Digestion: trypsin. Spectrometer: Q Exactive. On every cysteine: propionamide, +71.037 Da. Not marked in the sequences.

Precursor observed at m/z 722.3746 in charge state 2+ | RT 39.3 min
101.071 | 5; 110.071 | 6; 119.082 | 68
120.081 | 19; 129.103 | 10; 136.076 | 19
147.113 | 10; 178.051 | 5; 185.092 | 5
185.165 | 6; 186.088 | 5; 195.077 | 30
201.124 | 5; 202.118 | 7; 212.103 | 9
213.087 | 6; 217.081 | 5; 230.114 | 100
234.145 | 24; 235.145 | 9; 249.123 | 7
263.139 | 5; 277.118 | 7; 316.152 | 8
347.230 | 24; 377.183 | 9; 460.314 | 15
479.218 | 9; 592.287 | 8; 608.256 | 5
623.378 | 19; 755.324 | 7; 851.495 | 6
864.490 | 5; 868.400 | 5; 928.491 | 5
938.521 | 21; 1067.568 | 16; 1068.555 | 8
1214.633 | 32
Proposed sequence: TQFESEVYILSK
Certainty: 0.99
Theoretical neutral mass: 1442.7293 Da | Precursor error: +3.7 ppm | Matched intensity: 71% | Observed mass: 1442.735 Da | Order not fixed by the main ion series: T1-Q2, E6-V7
Fragment matches: 101.071: imm Q; 120.081: imm F; 129.103: y1-H2O; 136.076: imm Y; 147.113: y1; 201.124: LS internal; 202.118: a2; 212.103: b2-H2O; 213.087: b2-NH3; 217.081: ES internal; 230.114: b2; 234.145: y2; 235.145: VY-CO internal; 249.123: FE-CO internal; 263.139: VY internal; 277.118: FE internal; 316.152: SEV internal; 347.230: y3; 377.183: b3; 460.314: y4; 479.218: SEVY internal; 623.378: y5; 851.495: y7; 938.521: y8; 1067.568: y9; 1214.633: y10